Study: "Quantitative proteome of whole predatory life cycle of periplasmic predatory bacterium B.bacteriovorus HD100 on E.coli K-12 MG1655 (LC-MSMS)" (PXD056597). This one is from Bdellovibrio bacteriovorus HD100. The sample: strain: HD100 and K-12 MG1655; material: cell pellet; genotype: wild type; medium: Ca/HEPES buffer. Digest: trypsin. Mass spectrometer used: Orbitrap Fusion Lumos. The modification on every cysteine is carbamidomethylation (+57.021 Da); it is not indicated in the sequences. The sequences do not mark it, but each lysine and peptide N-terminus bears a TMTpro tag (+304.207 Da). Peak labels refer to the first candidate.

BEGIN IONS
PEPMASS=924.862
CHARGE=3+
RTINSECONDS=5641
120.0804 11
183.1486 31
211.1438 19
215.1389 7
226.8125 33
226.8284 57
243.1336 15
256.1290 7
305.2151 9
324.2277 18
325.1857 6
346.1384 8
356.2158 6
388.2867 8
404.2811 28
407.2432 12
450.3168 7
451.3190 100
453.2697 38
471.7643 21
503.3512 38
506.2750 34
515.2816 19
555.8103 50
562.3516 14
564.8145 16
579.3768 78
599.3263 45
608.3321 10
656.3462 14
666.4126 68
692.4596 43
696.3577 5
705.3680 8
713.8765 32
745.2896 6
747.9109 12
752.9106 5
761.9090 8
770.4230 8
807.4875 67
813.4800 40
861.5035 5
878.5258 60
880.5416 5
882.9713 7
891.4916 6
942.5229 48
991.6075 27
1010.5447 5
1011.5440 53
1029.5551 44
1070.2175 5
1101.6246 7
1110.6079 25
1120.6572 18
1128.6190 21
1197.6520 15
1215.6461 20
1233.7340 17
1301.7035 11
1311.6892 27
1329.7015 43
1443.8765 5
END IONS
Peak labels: 451.3190: y1 +K | 579.3768: y2 +Q | 692.4596: y3 +L | 807.4875: y4 +D | 878.5258: y5 +A | 991.6075: y6 +I | 1120.6572: y7 +E | 1233.7340: y8 +L | 1443.8765: y10 +PI | 404.2811: b1 +V | 503.3512: b2 +V | 666.4126: b3 +Y | 813.4800: b4 +F | 942.5229: b5 +E | 1029.5551: b6 +S | 1128.6190: b7 +V | 1215.6461: b8 +S | 1329.7015: b9 +N | 562.3516: y2-NH3 | 861.5035: y5-NH3 | 1011.5440: b6-H2O | 1110.6079: b7-H2O | 1197.6520: b8-H2O | 1311.6892: b9-H2O | 1301.7035: a9 | 183.1486: int PI-CO | 211.1438: int PI | 215.1389: int LE-CO | 243.1336: int LE | 324.2277: int PIL | 325.1857: int NPI | 356.2158: int ILE | 453.2697: int PILE | 120.0804: imm(F) | 305.2151: intact tag
Suggested sequence: VVYFESVSNPILEIADLQK [0.99]
Modifications: only the fixed ones
Monoisotopic mass: 2771.5606 Da
Intensity explained: 70%
Bonds covered: 17 of 18
Protein: Cys/Met metabolism lyase (PLP-dependent) (Bd1386, Q6MN74)